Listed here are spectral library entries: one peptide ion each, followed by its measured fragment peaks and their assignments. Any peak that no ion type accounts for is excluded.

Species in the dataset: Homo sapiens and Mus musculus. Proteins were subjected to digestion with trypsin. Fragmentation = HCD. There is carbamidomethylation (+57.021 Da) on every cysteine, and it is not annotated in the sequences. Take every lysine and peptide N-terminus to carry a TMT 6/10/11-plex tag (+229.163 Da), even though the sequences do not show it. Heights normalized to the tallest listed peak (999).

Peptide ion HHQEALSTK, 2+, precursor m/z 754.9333
110.071 72 immonium H
230.170 999 tag ion
266.125 90 internal HQ
339.233 256 a1
367.229 753 b1
376.275 379 y1
466.203 80 internal HQEA
476.294 153 a2
477.321 191 y2
504.287 194 b2
564.355 321 y3
571.819 112 y8++
632.350 163 b3
677.443 183 y4
748.475 254 y5
761.387 181 b4
832.421 179 b5
877.514 286 y6
945.515 105 b6
988.548 139 y7-NH3
1005.573 317 y7
1142.638 353 y8
Conf.: 99%

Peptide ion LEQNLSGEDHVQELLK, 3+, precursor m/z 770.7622
110.071 836 immonium H
209.139 109 internal HV-CO
225.098 204 internal DH-CO
230.170 687 tag ion
237.135 93 internal HV
253.092 130 internal DH
343.254 196 b1
376.275 872 y1
389.130 97 internal SGED
472.296 189 b2
489.359 591 y2
600.356 209 b3
602.444 473 y3
676.835 576 b10++
677.337 637 b10++ iso1
714.396 382 b4
726.370 199 b11++
726.871 251 b11++ iso1
731.486 503 y4
790.396 143 b12++
790.898 222 b12++ iso1
799.484 93 a5
827.482 295 b5
842.521 304 y5-NH3
854.922 89 b13++
859.543 820 y5
914.513 192 b6
958.611 294 y6
971.536 90 b7
972.534 91 b7 iso1
1100.576 199 b8
1215.602 999 b9
Conf.: 99%

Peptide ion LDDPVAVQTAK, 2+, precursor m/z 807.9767
230.170 999 tag ion
268.166 60 internal PVA
315.259 137 a1
343.254 159 b1
376.276 347 y1
447.312 144 y2
458.281 311 b2
548.360 146 y3
573.308 941 b3
670.359 58 b4
676.418 148 y4
769.430 109 b5
775.484 72 y5
799.465 64 precursor-NH3++
840.466 153 b6
846.525 86 y6
1042.648 167 y8
Conf.: 99%

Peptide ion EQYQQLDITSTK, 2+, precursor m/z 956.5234
230.170 999 tag ion
292.130 58 internal QY
331.218 214 a1
359.213 535 b1
376.276 377 y1
459.277 146 a2
477.323 206 y2
487.272 602 b2
564.356 330 y3
622.341 244 a3
650.335 361 b3
665.403 425 y4
778.493 261 y5
878.455 120 a5
893.512 283 y6
906.450 378 b5
948.012 153 precursor-NH3++
1006.597 179 y7
1019.537 156 b6
1134.568 603 b7
1245.688 59 y9-NH3
1247.642 121 b8
1262.707 73 y9
1348.688 70 b9
1425.772 59 y10
Conf.: 99%